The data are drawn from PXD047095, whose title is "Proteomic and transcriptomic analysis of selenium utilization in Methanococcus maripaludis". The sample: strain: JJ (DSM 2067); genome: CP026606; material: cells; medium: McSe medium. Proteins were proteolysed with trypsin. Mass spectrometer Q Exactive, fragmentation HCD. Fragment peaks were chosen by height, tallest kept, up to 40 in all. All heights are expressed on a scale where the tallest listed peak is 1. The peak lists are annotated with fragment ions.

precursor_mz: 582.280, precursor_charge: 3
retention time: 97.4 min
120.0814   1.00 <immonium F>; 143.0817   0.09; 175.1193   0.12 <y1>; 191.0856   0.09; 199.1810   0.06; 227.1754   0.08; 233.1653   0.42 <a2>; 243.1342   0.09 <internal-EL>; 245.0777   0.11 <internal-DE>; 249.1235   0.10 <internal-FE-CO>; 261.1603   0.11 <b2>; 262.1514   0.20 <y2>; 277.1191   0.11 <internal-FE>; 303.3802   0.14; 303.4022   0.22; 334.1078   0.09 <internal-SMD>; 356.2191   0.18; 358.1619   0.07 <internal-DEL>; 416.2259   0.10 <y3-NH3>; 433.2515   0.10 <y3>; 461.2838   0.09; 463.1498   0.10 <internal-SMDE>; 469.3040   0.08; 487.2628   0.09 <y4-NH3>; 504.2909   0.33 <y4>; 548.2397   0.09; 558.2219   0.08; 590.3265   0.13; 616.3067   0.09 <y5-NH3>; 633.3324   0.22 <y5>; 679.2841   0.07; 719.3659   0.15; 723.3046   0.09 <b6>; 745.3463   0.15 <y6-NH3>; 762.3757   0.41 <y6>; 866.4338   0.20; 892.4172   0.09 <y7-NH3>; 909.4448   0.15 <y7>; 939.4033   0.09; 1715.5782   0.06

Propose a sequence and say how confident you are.
FISMDELFEEAK(+43.01)SR (0.90)

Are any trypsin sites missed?
No, none.

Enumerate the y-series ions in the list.
y1, y2, y3, y4, y5, y6 and y7.

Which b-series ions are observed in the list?
b2 and b6.

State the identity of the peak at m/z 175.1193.
Assignment for m/z 175.1193: y1, i.e. the last residue (R), charge 1+.